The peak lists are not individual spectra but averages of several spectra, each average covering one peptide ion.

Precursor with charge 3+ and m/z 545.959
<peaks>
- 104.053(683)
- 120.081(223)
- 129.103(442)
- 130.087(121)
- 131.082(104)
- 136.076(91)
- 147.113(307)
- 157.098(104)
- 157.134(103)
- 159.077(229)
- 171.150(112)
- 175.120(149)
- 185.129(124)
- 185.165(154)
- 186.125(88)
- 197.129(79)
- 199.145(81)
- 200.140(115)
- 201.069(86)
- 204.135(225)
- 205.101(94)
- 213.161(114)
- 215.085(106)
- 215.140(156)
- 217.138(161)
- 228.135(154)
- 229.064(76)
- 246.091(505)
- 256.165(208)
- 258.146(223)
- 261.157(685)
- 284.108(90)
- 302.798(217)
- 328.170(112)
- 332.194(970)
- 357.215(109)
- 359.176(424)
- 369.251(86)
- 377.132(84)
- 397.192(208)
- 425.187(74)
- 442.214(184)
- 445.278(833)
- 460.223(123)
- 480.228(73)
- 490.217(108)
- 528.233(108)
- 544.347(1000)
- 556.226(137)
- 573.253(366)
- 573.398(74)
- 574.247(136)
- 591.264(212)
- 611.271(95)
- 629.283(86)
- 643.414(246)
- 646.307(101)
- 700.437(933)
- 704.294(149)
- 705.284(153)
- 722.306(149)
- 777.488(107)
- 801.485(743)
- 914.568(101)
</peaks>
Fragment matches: [(104.053, "imm. M"), (129.103, "y1-H2O"), (130.087, "y1-NH3"), (131.082, "y3++"), (147.113, "y1"), (157.098, "internal GV"), (157.134, "internal LA-CO"), (159.077, "internal TG"), (171.150, "internal VV-CO"), (185.129, "internal LA"), (185.165, "internal VL-CO"), (186.125, "y2-H2O"), (197.129, "internal IT-H2O"), (199.145, "internal VV"), (200.140, "internal NL-CO"), (204.135, "y2"), (213.161, "internal VL"), (215.140, "internal IT"), (228.135, "internal NL"), (229.064, "b2-NH3"), (246.091, "b2"), (256.165, "internal GVV"), (258.146, "internal TGV"), (261.157, "y3"), (332.194, "y4"), (357.215, "internal TGVV"), (359.176, "b3"), (369.251, "internal GVVL"), (445.278, "y5"), (460.223, "internal NLMT"), (490.217, "b4"), (544.347, "y6"), (573.253, "b5-H2O"), (574.247, "b5-H2O 13C"), (591.264, "b5"), (643.414, "y7"), (700.437, "y8"), (704.294, "b6-H2O"), (705.284, "b6-NH3"), (722.306, "b6"), (801.485, "y9"), (914.568, "y10")]
Top hit: MNLMTMITGVVLAGGK
Posterior probability: 0.99
Formula: C70H126N18O20S3

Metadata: Sample organism: Escherichia coli. Fragmented using HCD.